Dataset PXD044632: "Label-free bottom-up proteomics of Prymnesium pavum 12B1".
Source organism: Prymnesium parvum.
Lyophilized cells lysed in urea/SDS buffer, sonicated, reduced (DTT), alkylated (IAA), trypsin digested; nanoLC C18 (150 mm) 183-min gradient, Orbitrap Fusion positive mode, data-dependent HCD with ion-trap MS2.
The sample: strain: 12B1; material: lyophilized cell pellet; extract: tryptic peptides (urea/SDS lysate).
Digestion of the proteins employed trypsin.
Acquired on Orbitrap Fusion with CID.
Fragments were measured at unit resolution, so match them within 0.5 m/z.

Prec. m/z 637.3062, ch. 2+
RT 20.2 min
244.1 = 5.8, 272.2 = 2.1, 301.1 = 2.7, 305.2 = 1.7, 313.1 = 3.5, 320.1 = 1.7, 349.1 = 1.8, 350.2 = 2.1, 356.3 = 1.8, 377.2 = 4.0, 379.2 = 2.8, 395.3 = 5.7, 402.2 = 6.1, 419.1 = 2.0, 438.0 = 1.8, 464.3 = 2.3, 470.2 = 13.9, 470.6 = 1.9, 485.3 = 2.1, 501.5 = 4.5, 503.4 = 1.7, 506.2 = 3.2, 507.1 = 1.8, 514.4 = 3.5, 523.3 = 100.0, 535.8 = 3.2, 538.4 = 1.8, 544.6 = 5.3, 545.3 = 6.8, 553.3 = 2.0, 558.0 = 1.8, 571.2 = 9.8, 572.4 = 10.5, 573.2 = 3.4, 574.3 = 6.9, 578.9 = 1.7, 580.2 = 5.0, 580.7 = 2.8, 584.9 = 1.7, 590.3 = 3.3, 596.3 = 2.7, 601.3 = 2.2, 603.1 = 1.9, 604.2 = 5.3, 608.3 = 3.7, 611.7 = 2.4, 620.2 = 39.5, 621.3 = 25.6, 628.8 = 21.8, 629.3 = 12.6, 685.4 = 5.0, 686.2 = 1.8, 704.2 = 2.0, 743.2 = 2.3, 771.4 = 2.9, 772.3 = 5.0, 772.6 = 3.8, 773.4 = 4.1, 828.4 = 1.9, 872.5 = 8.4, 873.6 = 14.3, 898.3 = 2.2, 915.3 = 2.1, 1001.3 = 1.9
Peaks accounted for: b7-H2O = 572.4 | y5 = 571.2 | y8 = 872.5 | b5 = 402.2 | b8-H2O = 685.4 | y3 = 377.2 | b4-H2O = 313.1 | y4 = 514.4 | b7-H2O isotope = 573.2 | b7 = 590.3 | y7 = 771.4 | b6-H2O = 485.3 | y5-H2O = 553.3 | b8-H2O isotope = 686.2
Call: DASGATSLGHTTR
How sure: 99%
Runners-up: nothing close
PTMs: none | Theoretical neutral mass: 1272.6058 Da | Intensity explained: 16% | Cleavages seen: 6 of 12 | Protein match: ABM domain-containing protein (AB1Y20_018335, A0AB34JQH7) | Position in protein: 816-828 | Taxon: Prymnesium parvum | Observed mass: 1272.598 Da